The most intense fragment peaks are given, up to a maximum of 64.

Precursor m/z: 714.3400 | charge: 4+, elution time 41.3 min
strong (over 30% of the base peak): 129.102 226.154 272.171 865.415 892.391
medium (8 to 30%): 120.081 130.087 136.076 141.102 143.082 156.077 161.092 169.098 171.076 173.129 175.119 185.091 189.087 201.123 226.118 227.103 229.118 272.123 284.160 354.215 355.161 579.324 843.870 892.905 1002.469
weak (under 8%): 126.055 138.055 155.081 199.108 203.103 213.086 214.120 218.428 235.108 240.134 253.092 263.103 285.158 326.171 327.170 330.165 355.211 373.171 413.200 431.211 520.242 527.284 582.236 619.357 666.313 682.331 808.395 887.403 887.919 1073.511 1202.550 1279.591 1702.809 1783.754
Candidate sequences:
  STTTVEVPKQPPEEEEAHGGGDYGLAR [90%]
Chemical formula: C121H188N34O46; Intensity explained: 36%; Bonds covered: 10 of 26; Measured neutral mass: 2853.331 Da; Residues whose order the peaks leave open: S1-T2, T3-Q10, P12-E15, G20-D22, Y23-A26
Peak labels:
865.415 → y9
892.391 → y17++
175.119 → y1
579.324 → y5
136.076 → immonium Y
354.215 → int PKQ
171.076 → b2-H2O
161.092 → a2
189.087 → b2
843.870 → y16++
1002.469 → y10
272.123 → b3-H2O
373.171 → b4-H2O
330.165 → int TVE
808.395 → y8
582.236 → int PPEEE
1202.550 → y12
1073.511 → y11
431.211 → int TTVE
326.171 → int EVP
527.284 → b10-H2O++

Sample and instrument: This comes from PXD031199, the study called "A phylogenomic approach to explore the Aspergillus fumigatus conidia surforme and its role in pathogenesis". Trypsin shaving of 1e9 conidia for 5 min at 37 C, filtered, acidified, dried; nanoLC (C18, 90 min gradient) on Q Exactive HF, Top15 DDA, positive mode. Conditions of this sample: material: conidial surface peptides (trypsin shaving); medium: potato dextrose agar. Enzyme: trypsin. Acquisition was done on Q Exactive HF.